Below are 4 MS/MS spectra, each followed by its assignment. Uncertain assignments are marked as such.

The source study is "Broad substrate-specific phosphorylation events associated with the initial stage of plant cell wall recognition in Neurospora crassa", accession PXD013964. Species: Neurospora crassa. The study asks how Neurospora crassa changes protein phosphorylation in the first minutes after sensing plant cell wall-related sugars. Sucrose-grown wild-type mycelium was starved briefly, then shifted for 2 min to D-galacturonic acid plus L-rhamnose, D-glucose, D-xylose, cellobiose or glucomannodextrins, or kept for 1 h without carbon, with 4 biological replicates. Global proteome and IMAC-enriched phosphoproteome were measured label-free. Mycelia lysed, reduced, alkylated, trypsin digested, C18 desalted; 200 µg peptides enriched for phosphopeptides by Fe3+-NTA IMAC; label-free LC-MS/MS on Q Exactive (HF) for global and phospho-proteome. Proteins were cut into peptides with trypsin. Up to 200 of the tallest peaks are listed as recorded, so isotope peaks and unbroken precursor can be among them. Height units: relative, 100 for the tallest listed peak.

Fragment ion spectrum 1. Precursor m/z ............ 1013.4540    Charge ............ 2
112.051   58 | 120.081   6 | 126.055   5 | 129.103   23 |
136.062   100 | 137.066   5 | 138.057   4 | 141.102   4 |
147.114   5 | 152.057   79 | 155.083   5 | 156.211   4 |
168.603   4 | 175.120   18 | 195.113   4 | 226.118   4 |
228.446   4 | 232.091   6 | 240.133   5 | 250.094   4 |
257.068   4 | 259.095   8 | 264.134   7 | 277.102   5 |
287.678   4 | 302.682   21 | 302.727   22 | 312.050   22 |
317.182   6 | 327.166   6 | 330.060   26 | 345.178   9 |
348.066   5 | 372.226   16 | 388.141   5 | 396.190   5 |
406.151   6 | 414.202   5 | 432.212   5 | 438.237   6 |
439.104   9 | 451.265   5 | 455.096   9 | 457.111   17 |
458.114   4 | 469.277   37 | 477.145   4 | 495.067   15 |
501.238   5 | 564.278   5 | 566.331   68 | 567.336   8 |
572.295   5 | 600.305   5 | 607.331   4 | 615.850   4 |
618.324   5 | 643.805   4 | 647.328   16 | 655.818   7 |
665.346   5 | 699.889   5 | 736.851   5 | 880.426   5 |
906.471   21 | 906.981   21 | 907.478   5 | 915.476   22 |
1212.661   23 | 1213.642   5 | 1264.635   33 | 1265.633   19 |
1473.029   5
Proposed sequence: SSGLSSVPAS[Phospho]RPSS[Phospho]PPPGAK - 40% / SSGLSSVPASRPS[Phospho]S[Phospho]PPPGAK - 35% / SSGLSSVPAS[Phospho]RPS[Phospho]SPPPGAK - 10%
Measured neutral mass: 2024.893 Da
Labelled peaks, assuming the first: 147.11 y(1)+, 372.23 y(4)+, 469.28 y(5)+, 566.33 y(6)+, 232.09 b(3)+, 345.18 b(4)+, 432.21 b(5)+, 129.10 y(1)-H2O+, 655.82 y(13)-H3PO4++, 327.17 b(4)-H2O+, 414.20 b(5)-H2O+, 501.24 b(6)-H2O+, 600.31 b(7)-H2O+, 317.18 a(4)+, 567.34 y(6)+ isotope

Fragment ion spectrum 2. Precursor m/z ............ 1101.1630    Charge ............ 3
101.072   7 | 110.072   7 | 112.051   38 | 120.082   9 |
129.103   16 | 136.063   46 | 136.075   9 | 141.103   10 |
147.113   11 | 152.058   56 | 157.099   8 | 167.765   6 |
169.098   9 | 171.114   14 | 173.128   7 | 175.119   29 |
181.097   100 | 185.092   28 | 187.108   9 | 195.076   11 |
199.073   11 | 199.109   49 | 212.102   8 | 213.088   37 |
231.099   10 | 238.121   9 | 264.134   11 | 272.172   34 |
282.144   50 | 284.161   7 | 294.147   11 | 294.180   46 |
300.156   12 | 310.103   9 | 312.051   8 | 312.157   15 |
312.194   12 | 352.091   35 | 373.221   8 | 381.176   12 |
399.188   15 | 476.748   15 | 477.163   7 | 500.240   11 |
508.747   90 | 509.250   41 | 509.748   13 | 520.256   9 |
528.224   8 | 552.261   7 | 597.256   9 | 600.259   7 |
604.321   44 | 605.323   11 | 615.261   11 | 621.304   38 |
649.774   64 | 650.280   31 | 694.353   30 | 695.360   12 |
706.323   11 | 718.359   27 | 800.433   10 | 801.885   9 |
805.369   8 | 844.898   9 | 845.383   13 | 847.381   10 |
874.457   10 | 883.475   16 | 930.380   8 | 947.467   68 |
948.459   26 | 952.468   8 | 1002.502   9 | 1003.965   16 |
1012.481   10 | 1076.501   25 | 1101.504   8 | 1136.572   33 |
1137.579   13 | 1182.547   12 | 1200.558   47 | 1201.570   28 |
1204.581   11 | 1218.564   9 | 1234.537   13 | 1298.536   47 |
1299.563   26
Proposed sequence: ETVSESVDQTSNNTVTPTIPSS[Phospho]PTQTM[Oxidation]TPR - 85% / ETVSESVDQTSNNTVTPTIPS[Phospho]SPTQTM[Oxidation]TPR - 5%
Measured neutral mass: 3300.467 Da
Order not shown by the fragments: E1-T2, V3-D8, Q9-T16, P17-T18, P20-S22, P23-Q25
Labelled peaks, assuming the first: 175.12 y(1)+, 272.17 y(2)+, 373.22 y(3)+, 520.26 y(4)+, 621.30 y(5)+, 947.47 y(8)+, 1298.54 y(11)+, 649.77 y(11)++, 706.32 y(12)++, 805.37 y(14)++, 231.10 b(2)+, 847.38 b(8)+, 508.75 y(9)-H3PO4++, 552.26 y(10)-H3PO4++, 1200.56 y(11)-H3PO4+, 1003.97 y(18)-H2O++, 213.09 b(2)-H2O+, 312.16 b(3)-H2O+, 399.19 b(4)-H2O+, 528.22 b(5)-H2O+, 615.26 b(6)-H2O+, 282.14 internal TPT-H2O, 294.18 internal PTI-H2O, 300.16 internal TPT, 312.19 internal PTI, 352.09 internal PSS[Phospho], 101.07 immonium Q, 509.25 y(9)-H3PO4++ isotope, 509.75 y(9)-H3PO4++ 2nd isotope, 650.28 y(11)++ isotope, 1201.57 y(11)-H3PO4+ isotope

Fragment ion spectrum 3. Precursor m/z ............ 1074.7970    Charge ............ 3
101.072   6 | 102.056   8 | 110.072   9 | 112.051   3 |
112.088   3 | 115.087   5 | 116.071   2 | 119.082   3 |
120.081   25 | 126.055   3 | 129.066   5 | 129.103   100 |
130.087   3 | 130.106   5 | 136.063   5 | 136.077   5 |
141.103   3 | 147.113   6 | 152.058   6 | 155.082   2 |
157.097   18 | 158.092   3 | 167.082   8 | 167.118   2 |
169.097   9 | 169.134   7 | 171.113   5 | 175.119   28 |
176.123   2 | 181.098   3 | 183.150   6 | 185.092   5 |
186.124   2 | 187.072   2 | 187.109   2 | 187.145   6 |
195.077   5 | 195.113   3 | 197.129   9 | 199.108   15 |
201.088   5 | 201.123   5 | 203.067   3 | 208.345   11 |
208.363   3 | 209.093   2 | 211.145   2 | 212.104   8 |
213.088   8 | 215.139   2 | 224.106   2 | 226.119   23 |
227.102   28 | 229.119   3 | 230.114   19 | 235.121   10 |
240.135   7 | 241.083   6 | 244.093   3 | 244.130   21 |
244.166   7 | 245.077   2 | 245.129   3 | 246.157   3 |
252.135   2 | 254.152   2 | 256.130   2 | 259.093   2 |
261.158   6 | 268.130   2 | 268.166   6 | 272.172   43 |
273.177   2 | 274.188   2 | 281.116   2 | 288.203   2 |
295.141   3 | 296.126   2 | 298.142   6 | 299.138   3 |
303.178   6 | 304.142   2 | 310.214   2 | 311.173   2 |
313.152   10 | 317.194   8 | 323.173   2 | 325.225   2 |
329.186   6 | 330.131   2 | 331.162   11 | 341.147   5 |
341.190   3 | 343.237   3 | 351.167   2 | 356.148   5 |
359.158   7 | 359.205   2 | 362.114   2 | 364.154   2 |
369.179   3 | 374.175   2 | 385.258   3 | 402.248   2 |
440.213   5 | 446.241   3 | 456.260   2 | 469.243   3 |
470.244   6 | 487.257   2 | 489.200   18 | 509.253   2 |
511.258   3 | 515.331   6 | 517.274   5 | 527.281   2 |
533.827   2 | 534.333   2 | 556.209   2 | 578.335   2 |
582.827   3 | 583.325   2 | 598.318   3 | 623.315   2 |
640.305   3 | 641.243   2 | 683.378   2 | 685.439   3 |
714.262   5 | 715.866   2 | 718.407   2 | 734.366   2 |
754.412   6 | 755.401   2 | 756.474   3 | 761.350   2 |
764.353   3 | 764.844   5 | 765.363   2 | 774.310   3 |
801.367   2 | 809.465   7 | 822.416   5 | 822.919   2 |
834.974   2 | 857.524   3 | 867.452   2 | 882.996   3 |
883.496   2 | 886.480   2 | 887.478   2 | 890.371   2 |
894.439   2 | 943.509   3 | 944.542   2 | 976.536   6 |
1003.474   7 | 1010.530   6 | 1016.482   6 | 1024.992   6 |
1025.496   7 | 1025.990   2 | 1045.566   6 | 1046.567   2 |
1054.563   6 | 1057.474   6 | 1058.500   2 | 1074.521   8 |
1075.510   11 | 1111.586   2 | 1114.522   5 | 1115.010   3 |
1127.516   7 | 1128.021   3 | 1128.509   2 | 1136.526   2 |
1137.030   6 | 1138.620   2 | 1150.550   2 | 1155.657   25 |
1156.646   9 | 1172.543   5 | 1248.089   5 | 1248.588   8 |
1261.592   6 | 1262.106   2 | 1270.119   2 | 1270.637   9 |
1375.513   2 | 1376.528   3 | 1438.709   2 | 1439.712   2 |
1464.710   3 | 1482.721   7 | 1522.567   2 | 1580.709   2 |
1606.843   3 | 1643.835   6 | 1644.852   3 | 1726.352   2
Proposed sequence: QTTM[Oxidation]M[Oxidation]S[Phospho]NASDDTAIPEFDPNSTAGILVQR - 50% / QTTM[Oxidation]M[Oxidation]SNAS[Phospho]DDTAIPEFDPNSTAGILVQR - 20% / QTTM[Oxidation]M[Oxidation]SNASDDT[Phospho]AIPEFDPNSTAGILVQR - 10% / QTT[Phospho]M[Oxidation]M[Oxidation]SNASDDTAIPEFDPNSTAGILVQR - 5%
Measured neutral mass: 3221.369 Da
Labelled peaks, assuming the first: 175.12 y(1)+, 303.18 y(2)+, 402.25 y(3)+, 515.33 y(4)+, 685.44 y(6)+, 756.47 y(7)+, 857.52 y(8)+, 1155.66 y(11)+, 578.34 y(11)++, 1643.84 y(15)+, 822.42 y(15)++, 230.11 b(2)+, 331.16 b(3)+, 158.09 y(1)-NH3+, 1138.62 y(11)-NH3+, 1150.55 y(22)-NH3++, 212.10 b(2)-H2O+, 213.09 b(2)-NH3+, 313.15 b(3)-H2O+, 101.07 a(1)+, 299.14 internal PNS, 374.18 internal PEF, 487.26 internal IPEF, 489.20 internal PEFD, 102.06 immonium E, 112.09 immonium R-NH3, 120.08 immonium F, 176.12 y(1)+ isotope, 822.92 y(15)++ isotope, 1644.85 y(15)+ isotope

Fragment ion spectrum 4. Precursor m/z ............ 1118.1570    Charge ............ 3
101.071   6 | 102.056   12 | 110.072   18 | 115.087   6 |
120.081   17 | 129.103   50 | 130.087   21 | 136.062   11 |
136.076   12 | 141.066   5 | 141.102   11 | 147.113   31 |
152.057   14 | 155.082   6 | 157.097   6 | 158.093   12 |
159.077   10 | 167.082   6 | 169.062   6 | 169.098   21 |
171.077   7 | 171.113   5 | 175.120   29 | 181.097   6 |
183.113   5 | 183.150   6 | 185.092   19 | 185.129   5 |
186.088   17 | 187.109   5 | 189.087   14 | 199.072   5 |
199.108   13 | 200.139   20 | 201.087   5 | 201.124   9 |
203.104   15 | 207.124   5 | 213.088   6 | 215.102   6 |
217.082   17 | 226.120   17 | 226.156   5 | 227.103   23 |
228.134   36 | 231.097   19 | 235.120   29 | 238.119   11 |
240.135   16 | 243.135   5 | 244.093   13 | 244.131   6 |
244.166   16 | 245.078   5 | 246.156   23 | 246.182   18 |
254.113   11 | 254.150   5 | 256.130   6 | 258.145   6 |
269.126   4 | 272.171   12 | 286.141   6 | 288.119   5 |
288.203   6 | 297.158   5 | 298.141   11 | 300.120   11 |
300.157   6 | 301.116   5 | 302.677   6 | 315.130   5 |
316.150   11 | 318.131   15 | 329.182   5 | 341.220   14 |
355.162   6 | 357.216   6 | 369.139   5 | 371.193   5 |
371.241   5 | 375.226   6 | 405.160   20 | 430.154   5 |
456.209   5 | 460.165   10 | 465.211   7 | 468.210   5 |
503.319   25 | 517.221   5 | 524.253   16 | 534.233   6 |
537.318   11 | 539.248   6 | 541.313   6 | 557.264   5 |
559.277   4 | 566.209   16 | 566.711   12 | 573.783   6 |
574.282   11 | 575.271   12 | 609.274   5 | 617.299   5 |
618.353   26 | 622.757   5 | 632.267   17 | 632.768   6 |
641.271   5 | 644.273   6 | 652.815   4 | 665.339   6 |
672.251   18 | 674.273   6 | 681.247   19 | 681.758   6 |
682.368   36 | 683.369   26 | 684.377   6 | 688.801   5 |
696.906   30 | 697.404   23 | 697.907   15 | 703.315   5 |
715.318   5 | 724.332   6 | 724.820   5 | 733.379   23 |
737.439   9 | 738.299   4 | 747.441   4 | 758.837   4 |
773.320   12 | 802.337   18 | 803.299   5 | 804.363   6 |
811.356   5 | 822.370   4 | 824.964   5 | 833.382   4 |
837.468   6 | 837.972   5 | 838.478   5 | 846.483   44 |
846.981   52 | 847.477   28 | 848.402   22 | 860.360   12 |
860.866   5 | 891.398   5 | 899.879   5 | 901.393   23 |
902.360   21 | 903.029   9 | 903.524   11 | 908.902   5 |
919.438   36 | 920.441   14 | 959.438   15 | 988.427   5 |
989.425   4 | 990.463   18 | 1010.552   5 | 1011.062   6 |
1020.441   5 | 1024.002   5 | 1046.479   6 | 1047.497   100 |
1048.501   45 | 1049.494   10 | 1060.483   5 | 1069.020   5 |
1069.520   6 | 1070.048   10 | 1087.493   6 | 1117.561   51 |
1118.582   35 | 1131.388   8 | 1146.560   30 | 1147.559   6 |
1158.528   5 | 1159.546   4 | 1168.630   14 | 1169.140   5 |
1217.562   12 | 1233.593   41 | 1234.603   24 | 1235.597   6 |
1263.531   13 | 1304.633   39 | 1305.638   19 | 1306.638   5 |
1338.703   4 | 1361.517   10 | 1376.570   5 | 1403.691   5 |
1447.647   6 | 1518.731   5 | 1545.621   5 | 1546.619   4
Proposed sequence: TEPHS[Phospho]GNVSEAGDLASTTDVASVGAADDDKEVK - 75% / TEPHSGNVS[Phospho]EAGDLASTTDVASVGAADDDKEVK - 25%
Measured neutral mass: 3351.449 Da
Labelled peaks, assuming the first: 147.11 y(1)+, 246.18 y(2)+, 375.23 y(3)+, 503.32 y(4)+, 618.35 y(5)+, 733.38 y(6)+, 848.40 y(7)+, 919.44 y(8)+, 990.46 y(9)+, 1047.50 y(10)+, 524.25 y(10)++, 1146.56 y(11)+, 573.78 y(11)++, 1233.59 y(12)+, 617.30 y(12)++, 1304.63 y(13)+, 652.82 y(13)++, 1403.69 y(14)+, 1518.73 y(15)+, 231.10 b(2)+, 465.21 b(4)+, 1361.52 b(13)+, 681.25 b(13)++, 1545.62 b(15)+, 773.32 b(15)++, 129.10 y(1)-H2O+, 130.09 y(1)-NH3+, 357.22 y(3)-H2O+, 1217.56 y(25)-NH3++, 213.09 b(2)-H2O+, 534.23 b(5)-H3PO4+, 804.36 b(8)-H3PO4+, 891.40 b(9)-H3PO4+, 1020.44 b(10)-H3PO4+, 1263.53 b(13)-H3PO4+, 632.27 b(13)-H3PO4++, 672.25 b(13)-H2O++, 688.80 b(14)-H3PO4++, 1447.65 b(15)-H3PO4+, 724.33 b(15)-H3PO4++, 1376.57 b(29)-H3PO4++, 203.10 a(2)+, 300.16 a(3)+, 226.12 internal SVG-H2O, 228.13 internal VGA, 240.14 internal VAS-H2O, 244.09 internal AGD, 244.13 internal SVG, 258.15 internal VAS, 286.14 internal GDL, 288.12 internal SEA, 298.14 internal VSE-H2O, 300.12 internal TTD-H2O, 315.13 internal GAAD, 316.15 internal VSE, 318.13 internal TTD, 405.16 internal STTD, 102.06 immonium E, 110.07 immonium H, 632.77 b(13)-H3PO4++ isotope, 920.44 y(8)+ isotope, 1048.50 y(10)+ isotope, 1147.56 y(11)+ isotope, 1234.60 y(12)+ isotope, 1235.60 y(12)+ 2nd isotope, 1305.64 y(13)+ isotope, 1306.64 y(13)+ 2nd isotope, 1546.62 b(15)+ isotope